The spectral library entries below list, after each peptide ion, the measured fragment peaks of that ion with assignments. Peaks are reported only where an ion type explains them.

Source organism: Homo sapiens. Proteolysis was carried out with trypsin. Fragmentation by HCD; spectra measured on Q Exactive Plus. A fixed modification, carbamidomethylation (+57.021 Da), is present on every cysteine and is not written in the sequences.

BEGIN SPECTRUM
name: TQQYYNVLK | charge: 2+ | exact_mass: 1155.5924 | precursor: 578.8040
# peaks
[1038.5172,14] "y8-NH3",
[927.4909,55] "y7",
[910.4702,34] "y7-NH3",
[799.4346,43] "y6",
[636.3736,29] "y5",
[569.2318,8] "int QYYN",
[473.3058,24] "y4",
[441.1748,15] "int YYN",
[377.1813,12] "int YNV",
[359.2654,12] "y3",
[358.1710,13] "b3",
[292.1282,8] "int QY",
[278.1129,21] "int YN",
[264.1342,4] "int QY-CO",
[260.1958,31] "y2",
[230.1129,100] "b2",
[213.0866,9] "b2-NH3",
[212.1028,22] "b2-H2O",
[202.1177,11] "a2",
[147.1124,49] "y1",
[136.0753,41] "imm. Y",
[130.0861,20] "y1-NH3",
[129.1019,33] "y1-H2O",
[101.0711,40] "imm. Q",
[87.0556,7] "imm. N",
[86.0967,74] "imm. L/I",
[84.0810,17] "imm. K-NH3",
[84.0446,37] "imm. Q-NH3"
END SPECTRUM
Reliability: almost certain

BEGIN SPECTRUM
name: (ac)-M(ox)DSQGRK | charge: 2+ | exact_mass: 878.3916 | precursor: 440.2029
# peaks
[690.3492,46] "y6",
[673.3234,4] "y6-NH3",
[575.3288,21] "y5",
[488.2909,13] "y4",
[408.2021,100] "prec-CH4SO^2",
[360.2342,13] "y3",
[345.6792,15] "y6^2",
[336.6740,3] "y6-H2O^2",
[305.0807,5] "b2",
[288.1654,23] "y5^2",
[241.0807,5] "b2-CH4SO",
[190.0525,86] "b1",
[162.0584,6] "a1",
[147.1125,4] "y1",
[130.0862,3] "y1-NH3",
[129.1020,26] "y1-H2O",
[101.0713,3] "imm. Q",
[84.0808,5] "imm. K-NH3"
END SPECTRUM
Reliability: almost certain

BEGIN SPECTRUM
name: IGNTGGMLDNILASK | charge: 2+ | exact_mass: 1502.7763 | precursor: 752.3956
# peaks
[1219.6155,42] "y12",
[1118.5874,93] "y11",
[1061.5493,52] "y10",
[1004.5280,35] "y9",
[873.4943,60] "y8",
[760.4124,44] "y7",
[645.3915,16] "y6",
[418.2640,48] "y4",
[386.2040,12] "b4",
[305.1818,82] "y3",
[285.1553,45] "b3",
[273.1198,15] "int GNT",
[255.1091,11] "int GNT-H2O",
[234.1451,79] "y2",
[228.1342,22] "int NI",
[216.0979,37] "int NT",
[200.1392,14] "int NI-CO",
[198.0857,13] "int NT-H2O",
[188.1027,16] "int NT-CO",
[185.1290,13] "int LA",
[171.1120,79] "b2",
[157.1331,11] "int LA-CO",
[147.1122,63] "y1",
[143.1177,64] "a2",
[130.0861,19] "y1-NH3",
[129.1022,100] "y1-H2O"
END SPECTRUM
Reliability: almost certain

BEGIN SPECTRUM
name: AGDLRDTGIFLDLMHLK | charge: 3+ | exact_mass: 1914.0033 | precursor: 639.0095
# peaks
[1274.6453,7] "b12",
[1046.5225,41] "b10",
[1018.5353,15] "a10",
[1016.5605,30] "y8",
[899.4578,100] "b9",
[871.4655,39] "a9",
[869.4908,51] "y7",
[828.4177,3] "b15^2",
[786.3732,76] "b8",
[768.3613,3] "b8-H2O",
[756.4061,83] "y6",
[641.3800,30] "y5",
[528.2946,19] "y4",
[508.7830,9] "y8^2",
[497.2182,15] "int DLMH",
[435.2501,6] "y7^2",
[397.2563,30] "y3",
[382.1885,13] "int LMH",
[376.1859,9] "int FLD",
[269.1066,8] "int MH",
[261.1596,15] "int IF",
[260.1963,18] "y2",
[251.1498,14] "int HL",
[244.0930,3] "b3",
[233.1651,34] "int IF-CO",
[229.1178,8] "int DL",
[223.1552,3] "int HL-CO",
[201.1228,11] "int DL-CO",
[147.1127,18] "y1"
END SPECTRUM
Reliability: almost certain

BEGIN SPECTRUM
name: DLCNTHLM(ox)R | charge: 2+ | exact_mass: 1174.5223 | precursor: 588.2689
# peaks
[947.4133,19] "y7",
[930.3852,3] "y7-NH3",
[883.4180,33] "y7-CH4SO",
[854.3848,3] "b7",
[787.3837,21] "y6",
[770.3618,3] "y6-NH3",
[741.2872,3] "b6",
[723.3897,34] "y6-CH4SO",
[673.3423,12] "y5",
[609.3445,16] "y5-CH4SO",
[604.2377,3] "b5",
[579.7593,17] "prec-NH3^2",
[579.2640,8] "prec-H2O^2",
[572.2984,20] "y4",
[556.2694,44] "prec-CH4SO^2",
[530.7563,13] "y8^2",
[508.3004,20] "y4-CH4SO",
[498.7526,11] "y8-CH4SO^2",
[474.2126,35] "y7^2",
[465.7004,19] "y7-NH3^2",
[465.2068,3] "y7-H2O^2",
[442.2130,29] "y7-CH4SO^2",
[435.2391,17] "y3",
[389.1493,14] "b3",
[376.1282,6] "int CNT",
[371.2399,13] "y3-CH4SO",
[322.1544,15] "y2",
[275.0803,11] "int CN",
[258.1566,15] "y2-CH4SO",
[229.1183,23] "b2",
[201.1232,100] "a2",
[175.1188,26] "y1",
[133.0431,70] "imm. C(cam)",
[112.0871,3] "imm. R-NH3",
[110.0716,13] "imm. H",
[88.0396,5] "a1",
[86.0969,18] "imm. L/I"
END SPECTRUM
Reliability: almost certain